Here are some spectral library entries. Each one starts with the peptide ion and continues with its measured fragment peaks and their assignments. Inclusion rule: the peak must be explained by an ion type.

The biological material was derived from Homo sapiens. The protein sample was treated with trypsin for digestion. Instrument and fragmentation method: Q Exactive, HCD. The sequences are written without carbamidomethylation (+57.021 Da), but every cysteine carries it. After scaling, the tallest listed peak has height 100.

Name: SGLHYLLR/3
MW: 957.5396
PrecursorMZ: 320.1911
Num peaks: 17
86.098 67 immonium L/I
110.073 54 immonium H
117.067 7 a2
136.077 100 immonium Y
143.120 56 internal GL-CO
145.062 7 b2
171.116 12 internal GL
175.122 34 y1
251.154 11 internal LH
272.172 7 y6 3+
288.204 9 y2
308.174 11 internal GLH
351.213 48 y5 2+
401.295 13 y3
436.269 13 y7 2+
564.359 33 y4
701.414 10 y5
Match probability: 0.99